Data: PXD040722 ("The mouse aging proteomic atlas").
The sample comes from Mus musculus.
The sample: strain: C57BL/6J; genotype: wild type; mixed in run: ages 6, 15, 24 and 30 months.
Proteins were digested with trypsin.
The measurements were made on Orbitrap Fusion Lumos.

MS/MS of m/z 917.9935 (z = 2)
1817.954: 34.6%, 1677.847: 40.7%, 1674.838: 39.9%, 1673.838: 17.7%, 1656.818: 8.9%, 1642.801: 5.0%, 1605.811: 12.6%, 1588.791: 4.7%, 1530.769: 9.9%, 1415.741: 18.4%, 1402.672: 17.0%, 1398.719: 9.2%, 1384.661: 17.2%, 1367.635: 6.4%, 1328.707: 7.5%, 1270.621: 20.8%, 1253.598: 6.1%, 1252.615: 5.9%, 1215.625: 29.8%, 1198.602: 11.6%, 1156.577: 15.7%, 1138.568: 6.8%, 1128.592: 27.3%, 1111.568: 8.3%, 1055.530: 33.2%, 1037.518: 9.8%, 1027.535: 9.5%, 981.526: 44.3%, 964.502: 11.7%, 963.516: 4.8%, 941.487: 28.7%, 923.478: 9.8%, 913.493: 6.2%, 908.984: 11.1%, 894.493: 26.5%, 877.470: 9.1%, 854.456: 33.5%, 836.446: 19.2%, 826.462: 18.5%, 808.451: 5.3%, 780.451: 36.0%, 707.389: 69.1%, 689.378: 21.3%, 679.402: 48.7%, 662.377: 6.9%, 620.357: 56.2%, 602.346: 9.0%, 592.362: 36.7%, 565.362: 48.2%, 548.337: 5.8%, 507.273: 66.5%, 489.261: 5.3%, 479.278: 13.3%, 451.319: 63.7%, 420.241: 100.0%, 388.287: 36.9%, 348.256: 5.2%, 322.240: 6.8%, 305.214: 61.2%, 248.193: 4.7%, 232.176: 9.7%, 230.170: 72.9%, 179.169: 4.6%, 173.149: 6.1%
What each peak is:
mz,ion
451.319,y1
565.362,y2
679.402,y3
780.451,y4
894.493,y5
981.526,y6
1128.592,y7
1215.625,y8
1328.707,y9
1415.741,y10
420.241,b1
507.273,b2
620.357,b3
707.389,b4
854.456,b5
941.487,b6
1055.530,b7
1156.577,b8
1270.621,b9
1384.661,b10
548.337,y2-NH3
662.377,y3-NH3
877.470,y5-NH3
963.516,y6-H2O
964.502,y6-NH3
1111.568,y7-NH3
1198.602,y8-NH3
1398.719,y10-NH3
489.261,b2-H2O
602.346,b3-H2O
689.378,b4-H2O
836.446,b5-H2O
923.478,b6-H2O
1037.518,b7-H2O
1138.568,b8-H2O
1252.615,b9-H2O
1253.598,b9-NH3
1367.635,b10-NH3
479.278,a2
592.362,a3
826.462,a5
913.493,a6
1027.535,a7
908.984,precursor-H2O²⁺
305.214,whole tag
Assignment: (+304.21)-DSLSFSNTNNK(+304.21)
Reliability: almost certain, 99%
PTMs: a TMTpro tag on the N-terminus and a TMTpro tag on K11 | Elemental formula: C66[13C]14H129N17[15N]4O27 | Monoisotopic mass: 1833.9718 Da | Error: +0.4 ppm | Explained intensity: 76% | Bond coverage: 10 of 10 | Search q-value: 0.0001 | Precursor neutral mass: 1833.972 Da | Order not fixed by the main ion series: none